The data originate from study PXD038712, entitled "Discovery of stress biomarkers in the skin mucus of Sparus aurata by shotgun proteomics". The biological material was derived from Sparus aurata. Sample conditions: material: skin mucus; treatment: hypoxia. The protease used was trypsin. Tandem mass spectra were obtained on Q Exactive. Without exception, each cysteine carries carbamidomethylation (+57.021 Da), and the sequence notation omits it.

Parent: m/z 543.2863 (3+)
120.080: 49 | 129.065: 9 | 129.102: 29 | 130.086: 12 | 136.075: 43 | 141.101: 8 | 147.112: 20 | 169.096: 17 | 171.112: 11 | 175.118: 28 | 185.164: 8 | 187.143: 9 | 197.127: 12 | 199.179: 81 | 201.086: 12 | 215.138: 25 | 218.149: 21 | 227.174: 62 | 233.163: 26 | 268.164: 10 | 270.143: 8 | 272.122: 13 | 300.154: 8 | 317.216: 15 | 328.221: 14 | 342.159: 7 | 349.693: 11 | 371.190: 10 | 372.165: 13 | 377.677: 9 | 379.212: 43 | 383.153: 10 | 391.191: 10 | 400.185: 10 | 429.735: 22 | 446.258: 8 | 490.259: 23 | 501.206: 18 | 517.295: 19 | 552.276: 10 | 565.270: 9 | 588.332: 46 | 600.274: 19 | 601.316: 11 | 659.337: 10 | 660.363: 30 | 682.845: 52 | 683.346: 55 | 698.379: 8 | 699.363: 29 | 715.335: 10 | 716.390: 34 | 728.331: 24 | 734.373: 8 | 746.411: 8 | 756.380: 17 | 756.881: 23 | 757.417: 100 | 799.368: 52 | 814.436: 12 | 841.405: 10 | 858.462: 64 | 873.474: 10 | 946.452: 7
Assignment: YAHEVQALQAAEVAK - high, 99%
Modifications: none | Formula: C72H114N20O23 | Theoretical neutral mass: 1626.8366 Da | Bond coverage: 12 of 14 | Observed mass: 1626.837 Da | Order not shown by the fragments: Y1-H3
Explained peaks: 129.102 (y1-H2O), 130.086 (y1-NH3), 136.075 (imm(Y)), 147.112 (y1), 218.149 (y2), 272.122 (internal AAE), 300.154 (internal AEV), 317.216 (y3), 349.693 (y7-H2O++), 371.190 (internal AAEV), 372.165 (b3), 400.185 (b7++), 446.258 (y4), 501.206 (b4), 517.295 (y5), 588.332 (y6), 600.274 (b5), 698.379 (y7-H2O), 699.363 (y7-NH3), 716.390 (y7), 728.331 (b6), 799.368 (b7)
Probable co-eluting peptide: LITPAVVSER, charge 2, m/z 542.82; its peaks: 175.118 (y1), 227.174 (b2), 328.221 (b3), 391.191 (y3), 490.259 (y4), 660.363 (y6), 757.417 (y7), 858.462 (y8)